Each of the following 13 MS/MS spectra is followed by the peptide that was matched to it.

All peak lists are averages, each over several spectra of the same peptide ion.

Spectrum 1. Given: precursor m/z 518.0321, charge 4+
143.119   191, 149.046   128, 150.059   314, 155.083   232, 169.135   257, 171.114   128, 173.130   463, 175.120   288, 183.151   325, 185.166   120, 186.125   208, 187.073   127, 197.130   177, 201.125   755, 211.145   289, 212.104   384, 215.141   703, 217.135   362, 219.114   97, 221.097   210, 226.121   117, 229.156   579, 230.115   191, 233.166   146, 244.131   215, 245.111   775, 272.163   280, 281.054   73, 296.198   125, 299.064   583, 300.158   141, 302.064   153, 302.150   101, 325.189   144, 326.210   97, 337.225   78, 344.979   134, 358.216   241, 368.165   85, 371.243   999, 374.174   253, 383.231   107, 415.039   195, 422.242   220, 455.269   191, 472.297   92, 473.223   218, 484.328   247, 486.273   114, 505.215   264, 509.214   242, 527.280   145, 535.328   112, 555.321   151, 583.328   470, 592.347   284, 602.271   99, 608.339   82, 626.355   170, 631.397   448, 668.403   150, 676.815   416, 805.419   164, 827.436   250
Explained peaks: 371.243 = y3; 631.397 = y5; 175.120 = y1; 272.163 = a3; 484.328 = y4; 186.125 = y3++; 805.419 = b7; 300.158 = b3; 187.073 = b2
Rank 1: ADLYDKVSQAFTVFLPVR
How sure: 0.90
Monoisotopic mass: 2068.0993 Da
Order taken from the database: A1-D2, Y4-V7, S8-V13, P16-V17

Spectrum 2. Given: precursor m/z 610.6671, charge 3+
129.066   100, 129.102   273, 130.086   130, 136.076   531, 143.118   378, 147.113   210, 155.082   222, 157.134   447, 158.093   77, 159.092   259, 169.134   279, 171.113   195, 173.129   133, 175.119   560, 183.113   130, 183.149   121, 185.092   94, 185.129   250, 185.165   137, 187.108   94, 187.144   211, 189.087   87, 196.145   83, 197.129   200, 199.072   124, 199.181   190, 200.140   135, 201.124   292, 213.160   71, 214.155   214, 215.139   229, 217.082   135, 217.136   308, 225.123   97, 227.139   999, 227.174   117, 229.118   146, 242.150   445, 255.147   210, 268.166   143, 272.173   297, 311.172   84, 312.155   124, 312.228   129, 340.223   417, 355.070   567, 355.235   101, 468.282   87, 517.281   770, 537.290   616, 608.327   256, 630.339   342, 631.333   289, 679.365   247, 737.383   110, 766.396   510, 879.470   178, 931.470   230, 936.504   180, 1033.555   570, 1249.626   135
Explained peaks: 227.139 = b2; 517.281 = y10++; 537.290 = y4; 1033.555 = y10; 175.119 = y1; 766.396 = y7; 340.223 = b3; 608.327 = y5; 679.365 = y6; 936.504 = y9; 268.166 = int(PGL); 1249.626 = y12; 312.228 = a3; 737.383 = y14-NH3++; 355.235 = int(LLQ); 468.282 = b4; 158.093 = y1-NH3
Rank 1: [+42.0106]-ALLQISEPGLSAAPHQR
How sure: 0.99
Monoisotopic mass: 1828.9795 Da
Order taken from the database: A1-L2, S6-E7, G9-L10, P14-Q16

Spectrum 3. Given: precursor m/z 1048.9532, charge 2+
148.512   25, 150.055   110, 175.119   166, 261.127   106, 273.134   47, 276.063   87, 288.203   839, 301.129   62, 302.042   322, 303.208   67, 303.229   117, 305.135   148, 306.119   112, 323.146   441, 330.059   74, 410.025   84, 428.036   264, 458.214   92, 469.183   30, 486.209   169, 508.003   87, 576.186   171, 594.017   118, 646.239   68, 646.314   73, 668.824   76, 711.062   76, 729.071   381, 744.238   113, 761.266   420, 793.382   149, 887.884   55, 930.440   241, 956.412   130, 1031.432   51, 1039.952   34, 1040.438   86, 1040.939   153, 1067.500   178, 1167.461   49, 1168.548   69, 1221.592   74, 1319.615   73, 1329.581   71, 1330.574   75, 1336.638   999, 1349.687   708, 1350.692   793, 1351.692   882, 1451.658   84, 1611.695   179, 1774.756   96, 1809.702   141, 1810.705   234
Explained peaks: 1336.638 = y11; 288.203 = y2; 323.146 = b3; 761.266 = b6; 930.440 = y7; 1810.705 = b15 M+1; 1611.695 = y13; 1067.500 = y8; 576.186 = int(HYC[+57.0215]D); 486.209 = b4; 175.119 = y1; 1040.939 = prec-NH3++ M+1; 793.382 = y6; 305.135 = b3-H2O; 1809.702 = b15; 956.412 = y15++; 744.238 = b6-NH3; 306.119 = b3-NH3; 1774.756 = y14; 458.214 = a4; 276.063 = int(C[+57.0215]D); 1040.438 = prec-NH3++; 1451.658 = y12; 668.824 = y11++; 646.314 = y5; 1319.615 = y11-NH3; 1168.548 = y9; 646.239 = b5; 301.129 = int(HY); 887.884 = y14++; 1167.461 = b10; 273.134 = int(HY-CO); 1039.952 = prec-H2O++; 469.183 = b4-NH3
Rank 1: ANHYC[+57.0215]DPATHHFNEDIR
How sure: 0.99
Monoisotopic mass: 2095.8919 Da
Order taken from the database: A1-N2, P7-A8, N13-D15

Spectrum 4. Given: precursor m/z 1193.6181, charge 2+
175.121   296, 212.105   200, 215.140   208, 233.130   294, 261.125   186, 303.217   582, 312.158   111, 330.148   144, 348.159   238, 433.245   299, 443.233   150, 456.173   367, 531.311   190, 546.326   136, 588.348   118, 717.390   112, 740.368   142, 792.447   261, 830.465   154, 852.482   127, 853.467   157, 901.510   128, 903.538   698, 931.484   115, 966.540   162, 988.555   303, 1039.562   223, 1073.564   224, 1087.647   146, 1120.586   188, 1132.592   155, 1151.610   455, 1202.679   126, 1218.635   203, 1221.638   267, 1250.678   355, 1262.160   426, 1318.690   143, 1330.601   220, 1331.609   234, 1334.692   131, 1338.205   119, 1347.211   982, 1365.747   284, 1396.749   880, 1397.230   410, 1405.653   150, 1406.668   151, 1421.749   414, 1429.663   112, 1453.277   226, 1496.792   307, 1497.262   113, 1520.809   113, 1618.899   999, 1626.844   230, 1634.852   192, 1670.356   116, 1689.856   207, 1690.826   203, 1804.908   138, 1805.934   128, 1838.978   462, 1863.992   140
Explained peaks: 1618.899 = y15; 903.538 = y8; 433.245 = y4; 1365.747 = y12; 1120.586 = y21-H2O++; 1087.647 = y10; 1804.908 = y17; 546.326 = y5; 1805.934 = y17 M+1; 1202.679 = y11
Rank 1: AGLPNEDAPGVYDALPFLIANTK
How sure: 0.90
Monoisotopic mass: 2385.2216 Da
Order taken from the database: A1-E6, D7-A8, P9-V11, A14-L15, P16-L18, A20-K23

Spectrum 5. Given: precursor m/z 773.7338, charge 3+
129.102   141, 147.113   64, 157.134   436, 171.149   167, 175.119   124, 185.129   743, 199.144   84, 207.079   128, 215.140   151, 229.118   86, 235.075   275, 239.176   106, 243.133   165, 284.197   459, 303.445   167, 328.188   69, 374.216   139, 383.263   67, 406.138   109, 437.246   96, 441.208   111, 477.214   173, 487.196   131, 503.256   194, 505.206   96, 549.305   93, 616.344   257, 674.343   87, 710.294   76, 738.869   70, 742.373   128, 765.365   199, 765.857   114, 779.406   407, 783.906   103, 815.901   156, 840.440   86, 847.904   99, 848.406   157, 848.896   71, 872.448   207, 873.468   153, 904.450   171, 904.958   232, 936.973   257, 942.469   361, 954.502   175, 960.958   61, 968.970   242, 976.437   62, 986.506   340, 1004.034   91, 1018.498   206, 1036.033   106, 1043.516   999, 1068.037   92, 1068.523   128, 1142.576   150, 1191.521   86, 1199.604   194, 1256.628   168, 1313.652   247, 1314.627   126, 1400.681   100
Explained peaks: 185.129 = b2; 284.197 = b3; 157.134 = a2; 986.506 = y18-CH4SO++; 936.973 = y17-CH4SO++; 968.970 = y17++; 904.958 = y16++ M+1; 872.448 = y16-CH4SO++; 1018.498 = y18++; 954.502 = b9-H2O; 904.450 = y16++; 848.406 = y15++ M+1; 815.901 = y15-CH4SO++; 129.102 = y1-H2O; 1068.523 = y19++ M+1; 1036.033 = y19-CH4SO++; 847.904 = y15++; 437.246 = y8++; 549.305 = y5; 1068.037 = y19++; 674.343 = y12++; 848.896 = y15++ M+2; 738.869 = y13++; 328.188 = int(VVE); 383.263 = b4; 147.113 = y1
Rank 1: ALVVEIM[+15.9949]AEGM[+15.9949]RNPQVAAM[+15.9949]LK
How sure: 0.99
Monoisotopic mass: 2318.1796 Da
Order taken from the database: A1-L2, M7-A8, G10-N13, P14-V16, A17-L20

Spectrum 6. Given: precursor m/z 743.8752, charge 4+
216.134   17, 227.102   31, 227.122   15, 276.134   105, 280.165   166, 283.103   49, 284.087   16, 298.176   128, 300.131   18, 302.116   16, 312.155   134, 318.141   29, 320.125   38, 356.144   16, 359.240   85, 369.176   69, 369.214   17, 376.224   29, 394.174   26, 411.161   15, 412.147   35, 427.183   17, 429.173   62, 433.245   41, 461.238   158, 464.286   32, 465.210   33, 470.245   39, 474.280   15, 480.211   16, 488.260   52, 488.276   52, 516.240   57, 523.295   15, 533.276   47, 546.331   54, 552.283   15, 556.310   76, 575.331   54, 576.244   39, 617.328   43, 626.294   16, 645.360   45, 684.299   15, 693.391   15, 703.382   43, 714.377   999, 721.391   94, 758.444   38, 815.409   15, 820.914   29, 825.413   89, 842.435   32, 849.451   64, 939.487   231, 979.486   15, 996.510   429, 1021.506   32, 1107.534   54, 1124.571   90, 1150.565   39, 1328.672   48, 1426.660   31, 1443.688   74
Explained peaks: 714.377 = y6; 996.510 = y9; 939.487 = y8; 280.165 = int(PTV-H2O); 461.238 = y8-H2O++; 312.155 = int(PVD); 298.176 = int(PTV); 276.134 = int(FQ); 721.391 = int(PTVYLF); 1124.571 = y10; 825.413 = y7-NH3; 359.240 = y3; 1443.688 = y13; 369.176 = int(PVDG); 429.173 = int(QN[+0.9840]GQ); 516.240 = int(PVDGF); 1107.534 = y10-NH3; 488.276 = y4; 1328.672 = y12; 645.360 = b6; 617.328 = y5; 470.245 = y8++; 758.444 = b7; 320.125 = int(DGF); 842.435 = y7; 464.286 = b5-H2O; 1426.660 = y13-NH3; 227.102 = int(PE); 376.224 = int(VYL); 427.183 = int(PEEA); 356.144 = int(PEE); 523.295 = int(VYLF); 979.486 = y9-NH3; 552.283 = int(YLFQ)
Rank 1: AIPTVYLFQN[+0.9840]GQPVDGFQGPQPEEAIR
How sure: 0.90
Monoisotopic mass: 2971.4716 Da
Order taken from the database: A1-Y6, F8-V14, G16-F17, A25-R27

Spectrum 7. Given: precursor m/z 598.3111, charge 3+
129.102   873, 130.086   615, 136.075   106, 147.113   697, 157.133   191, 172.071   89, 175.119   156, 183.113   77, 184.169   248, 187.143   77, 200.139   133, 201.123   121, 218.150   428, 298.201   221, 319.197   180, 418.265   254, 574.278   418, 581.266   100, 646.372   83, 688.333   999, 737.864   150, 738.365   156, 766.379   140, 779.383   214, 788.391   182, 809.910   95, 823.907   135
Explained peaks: 688.333 = b11++; 129.102 = y1-H2O; 147.113 = y1; 130.086 = y1-NH3; 218.150 = y2; 574.278 = b9++; 418.265 = y4; 779.383 = b13-H2O++; 157.133 = a2; 788.391 = b13++; 319.197 = y3; 738.365 = b12++ M+1; 737.864 = b12++; 823.907 = b14++; 200.139 = y2-H2O; 201.123 = y2-NH3; 136.075 = imm(Y); 646.372 = y6
Rank 1: AIRYNREEDIDVTAK
How sure: 0.90
Monoisotopic mass: 1791.9115 Da
Order taken from the database: A1-D9, I10-D11

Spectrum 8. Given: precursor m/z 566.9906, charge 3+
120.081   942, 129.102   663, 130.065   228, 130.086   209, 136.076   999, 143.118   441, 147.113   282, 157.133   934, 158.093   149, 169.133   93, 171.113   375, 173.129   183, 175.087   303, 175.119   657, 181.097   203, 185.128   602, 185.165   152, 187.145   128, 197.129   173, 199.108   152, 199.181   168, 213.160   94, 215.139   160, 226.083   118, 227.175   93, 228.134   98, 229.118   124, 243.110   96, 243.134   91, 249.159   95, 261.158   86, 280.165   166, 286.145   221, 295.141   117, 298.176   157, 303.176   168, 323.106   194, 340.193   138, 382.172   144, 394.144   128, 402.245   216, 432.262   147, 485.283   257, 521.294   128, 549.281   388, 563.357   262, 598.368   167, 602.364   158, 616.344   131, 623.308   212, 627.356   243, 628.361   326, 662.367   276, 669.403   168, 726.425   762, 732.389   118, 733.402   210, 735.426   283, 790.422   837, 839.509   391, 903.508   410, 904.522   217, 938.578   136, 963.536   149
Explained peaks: 157.133 = a2; 790.422 = y7; 726.425 = y7-CH4SO; 175.119 = y1; 185.128 = b2; 903.508 = y8; 839.509 = y8-CH4SO; 549.281 = y4; 662.367 = y5; 485.283 = y4-CH4SO; 904.522 = y8 M+1; 402.245 = y3; 733.402 = y6; 669.403 = y6-CH4SO; 303.176 = y2; 598.368 = y5-CH4SO; 280.165 = int(PTV-H2O); 298.176 = int(PTV); 158.093 = y1-NH3; 938.578 = y9-CH4SO
Rank 1: ALISNPTVIGAIM[+15.9949]VQR
How sure: 0.99
Monoisotopic mass: 1697.9498 Da
Order taken from the database: A1-L2, I3-V8

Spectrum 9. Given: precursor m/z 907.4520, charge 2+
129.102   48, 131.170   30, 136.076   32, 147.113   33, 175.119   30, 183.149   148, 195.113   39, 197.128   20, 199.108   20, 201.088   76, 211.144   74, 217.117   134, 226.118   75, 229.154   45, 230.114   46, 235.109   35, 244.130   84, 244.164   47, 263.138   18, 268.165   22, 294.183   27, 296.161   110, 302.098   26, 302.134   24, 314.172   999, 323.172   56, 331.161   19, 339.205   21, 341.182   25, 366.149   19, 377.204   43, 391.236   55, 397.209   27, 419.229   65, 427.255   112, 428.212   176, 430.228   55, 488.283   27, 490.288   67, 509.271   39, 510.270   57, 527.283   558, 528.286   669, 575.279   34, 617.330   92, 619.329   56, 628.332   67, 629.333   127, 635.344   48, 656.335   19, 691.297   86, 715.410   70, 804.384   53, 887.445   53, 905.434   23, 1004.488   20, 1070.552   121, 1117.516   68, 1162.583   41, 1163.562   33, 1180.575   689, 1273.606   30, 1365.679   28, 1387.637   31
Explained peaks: 314.172 = b3; 217.117 = y2-NH3; 427.255 = b4; 296.161 = b3-H2O; 244.130 = int(GVS); 201.088 = b2; 226.118 = int(GVS-H2O); 1117.516 = y9; 129.102 = y1-H2O; 147.113 = y1; 136.076 = imm(Y); 1387.637 = y12; 1273.606 = y11; 397.209 = y3
Rank 1: AEILNGVSYDQNIYSK
How sure: 0.90
Monoisotopic mass: 1812.8894 Da
Order taken from the database: A1-E2, G6-V7, S8-I13, Y14-S15

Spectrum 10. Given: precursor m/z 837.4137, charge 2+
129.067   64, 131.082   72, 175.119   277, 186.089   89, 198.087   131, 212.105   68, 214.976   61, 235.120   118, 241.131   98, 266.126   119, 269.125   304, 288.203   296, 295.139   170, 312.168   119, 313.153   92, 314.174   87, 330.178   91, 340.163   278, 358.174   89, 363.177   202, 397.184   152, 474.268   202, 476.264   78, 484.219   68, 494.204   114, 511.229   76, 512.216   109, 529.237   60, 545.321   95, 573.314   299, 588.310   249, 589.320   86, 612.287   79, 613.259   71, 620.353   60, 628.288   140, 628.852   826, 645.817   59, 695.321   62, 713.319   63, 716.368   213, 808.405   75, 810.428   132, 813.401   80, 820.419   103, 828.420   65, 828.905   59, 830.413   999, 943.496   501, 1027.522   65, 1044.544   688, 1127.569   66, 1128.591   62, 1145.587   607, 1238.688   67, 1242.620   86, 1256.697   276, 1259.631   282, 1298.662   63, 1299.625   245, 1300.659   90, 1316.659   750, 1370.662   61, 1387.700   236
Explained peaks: 830.413 = y7; 1316.659 = y12; 1044.544 = y9; 1145.587 = y10; 943.496 = y8; 269.125 = b4-H2O; 288.203 = y2; 1259.631 = y11; 340.163 = b5-H2O; 175.119 = y1; 588.310 = y5; 1299.625 = y12-NH3; 1387.700 = y13; 716.368 = y6; 474.268 = y4; 397.184 = b6-H2O; 512.216 = b7-NH3; 330.178 = a5; 186.089 = b3; 358.174 = b5; 1242.620 = y11-NH3; 589.320 = y5 M+1; 511.229 = b7-H2O; 613.259 = b8-NH3; 1127.569 = y10-H2O; 828.420 = prec-H2O++; 1027.522 = y9-NH3; 129.067 = b2; 1298.662 = y12-H2O; 713.319 = b9-H2O; 1370.662 = y13-NH3; 529.237 = b7; 828.905 = prec-NH3++
Rank 1: AGGTAGNTTINQNGELR
How sure: 0.99
Monoisotopic mass: 1672.8129 Da
Order taken from the database: A1-G2, G14-E15

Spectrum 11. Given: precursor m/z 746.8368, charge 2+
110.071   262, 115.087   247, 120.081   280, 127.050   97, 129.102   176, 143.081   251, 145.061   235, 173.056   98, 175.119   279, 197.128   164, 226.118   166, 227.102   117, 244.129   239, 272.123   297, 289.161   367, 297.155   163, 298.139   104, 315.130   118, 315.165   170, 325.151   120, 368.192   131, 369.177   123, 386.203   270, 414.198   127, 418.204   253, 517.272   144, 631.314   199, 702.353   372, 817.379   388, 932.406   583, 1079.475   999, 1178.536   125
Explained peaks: 1079.475 = y9; 932.406 = y8; 817.379 = y7; 702.353 = y6; 272.123 = int(N[+0.9840]GV); 120.081 = imm(F); 175.119 = y1; 386.203 = a5; 418.204 = y3; 143.081 = b2; 115.087 = a2; 145.061 = int(N[+0.9840]G-CO); 631.314 = y5; 517.272 = y4; 414.198 = b5; 1178.536 = y10; 315.130 = b4; 173.056 = int(N[+0.9840]G)
Rank 1: AAN[+0.9840]GVFDDANVQN[+0.9840]R
How sure: 0.95
Monoisotopic mass: 1491.6590 Da
Order taken from the database: N3-G4, Q12-N13

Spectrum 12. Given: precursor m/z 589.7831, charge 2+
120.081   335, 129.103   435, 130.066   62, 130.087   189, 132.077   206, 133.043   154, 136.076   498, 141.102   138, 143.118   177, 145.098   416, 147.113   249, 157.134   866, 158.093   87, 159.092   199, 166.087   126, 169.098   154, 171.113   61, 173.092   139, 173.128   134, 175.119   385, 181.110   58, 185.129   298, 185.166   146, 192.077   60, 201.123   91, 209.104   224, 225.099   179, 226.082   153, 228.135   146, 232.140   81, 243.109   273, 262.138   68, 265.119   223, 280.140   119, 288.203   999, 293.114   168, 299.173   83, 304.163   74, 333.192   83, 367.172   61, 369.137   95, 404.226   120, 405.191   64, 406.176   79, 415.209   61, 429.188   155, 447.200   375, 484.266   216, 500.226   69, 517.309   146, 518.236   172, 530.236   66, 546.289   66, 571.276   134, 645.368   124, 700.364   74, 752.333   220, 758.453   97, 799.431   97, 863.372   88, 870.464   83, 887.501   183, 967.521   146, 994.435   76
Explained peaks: 157.134 = a2; 136.076 = imm(Y); 447.200 = y4; 120.081 = imm(F); 185.129 = b2; 752.333 = y7; 518.236 = y5; 429.188 = y4-H2O; 166.087 = y1; 280.140 = int(AAH); 863.372 = y8-NH3; 299.173 = b3; 406.176 = int(NQY); 994.435 = y9; 500.226 = y5-H2O; 367.172 = int(AAHS)
Rank 1: ALNQYAAHSGF
How sure: 0.99
Monoisotopic mass: 1177.5516 Da
Order taken from the database: A1-L2, Y5-A6, H8-G10

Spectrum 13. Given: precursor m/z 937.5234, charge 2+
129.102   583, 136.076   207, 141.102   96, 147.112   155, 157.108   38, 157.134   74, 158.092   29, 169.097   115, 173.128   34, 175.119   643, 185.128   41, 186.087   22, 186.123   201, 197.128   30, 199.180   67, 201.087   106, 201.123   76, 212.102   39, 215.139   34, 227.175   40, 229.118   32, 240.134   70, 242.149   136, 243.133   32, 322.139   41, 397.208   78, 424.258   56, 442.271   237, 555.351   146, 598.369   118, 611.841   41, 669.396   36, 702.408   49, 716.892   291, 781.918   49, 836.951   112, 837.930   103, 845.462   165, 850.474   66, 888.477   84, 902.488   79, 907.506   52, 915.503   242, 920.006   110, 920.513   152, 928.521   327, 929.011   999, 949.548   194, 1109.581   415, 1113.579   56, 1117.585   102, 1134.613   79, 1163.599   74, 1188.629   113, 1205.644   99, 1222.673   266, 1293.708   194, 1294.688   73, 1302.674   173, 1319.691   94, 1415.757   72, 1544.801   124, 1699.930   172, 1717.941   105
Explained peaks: 929.011 = prec-NH3++; 175.119 = y1; 928.521 = prec-H2O++; 716.892 = y12++; 442.271 = b4; 1302.674 = b11; 1699.930 = b15; 845.462 = y14++; 555.351 = b5; 242.149 = int(AGL); 1544.801 = y13-NH3; 1188.629 = y10-NH3; 836.951 = y14-NH3++; 1117.585 = y9-NH3; 1205.644 = y10; 1319.691 = y11; 888.477 = y7-NH3; 1134.613 = y9; 157.134 = a2; 1415.757 = y12-NH3; 850.474 = b15++; 424.258 = b4-H2O; 702.408 = y6-NH3; 185.128 = b2; 157.108 = y1-H2O; 669.396 = b6; 215.139 = int(EL-CO); 243.133 = int(EL); 158.092 = y1-NH3; 186.087 = int(NA)
Rank 1: ALKELNAQTWFAGLRR
How sure: 0.90
Monoisotopic mass: 1873.0323 Da
Order taken from the database: A1-L2, K3-E4, Q8-F11, A12-R15

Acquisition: The sample comes from Escherichia coli. The method of fragmentation was HCD.